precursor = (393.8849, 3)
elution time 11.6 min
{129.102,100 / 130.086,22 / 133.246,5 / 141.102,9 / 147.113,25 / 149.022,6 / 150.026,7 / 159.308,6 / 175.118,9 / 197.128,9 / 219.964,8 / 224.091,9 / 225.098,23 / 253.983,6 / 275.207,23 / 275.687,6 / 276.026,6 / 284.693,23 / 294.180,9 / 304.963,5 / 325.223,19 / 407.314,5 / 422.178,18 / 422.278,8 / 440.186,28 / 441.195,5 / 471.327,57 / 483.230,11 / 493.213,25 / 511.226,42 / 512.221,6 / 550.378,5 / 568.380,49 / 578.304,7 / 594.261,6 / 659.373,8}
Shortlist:
1. HSGTGATPPVKK | 0.99
PTMs: none; Molecular formula: C51H86N16O16; Precursor error: -6.7 ppm; Matched intensity: 81%; Backbone bonds with an ion: 7 of 11; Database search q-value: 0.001; Organism: Mus musculus
Fragment assignments:
{129.102,100 y1-H2O+ / 130.086,22 y1-NH3+ / 133.246,5 ? / 141.102,9 ? / 147.113,25 y1+ / 149.022,6 ? / 150.026,7 ? / 159.308,6 ? / 175.118,9 ? / 197.128,9 internal PV / 219.964,8 ? / 224.091,9 ? / 225.098,23 b2+ / 253.983,6 ? / 275.207,23 y2+ / 275.687,6 ? / 276.026,6 ? / 284.693,23 y5++ / 294.180,9 internal PPV / 304.963,5 ? / 325.223,19 internal PVK / 407.314,5 ? / 422.178,18 b5-H2O+ / 422.278,8 internal PPVK / 440.186,28 b5+ / 441.195,5 ? / 471.327,57 y4+ / 483.230,11 a6+ / 493.213,25 b6-H2O+ / 511.226,42 b6+ / 512.221,6 ? / 550.378,5 ? / 568.380,49 y5+ / 578.304,7 ? / 594.261,6 b7-H2O+ / 659.373,8 ?}

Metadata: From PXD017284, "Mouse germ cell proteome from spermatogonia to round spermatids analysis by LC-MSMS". This sample is of Mus musculus origin. The sample: material: male germ cells; fraction: fraction 3. For digestion, trypsin was used. Fragmentation by HCD; spectra measured on Q Exactive HF.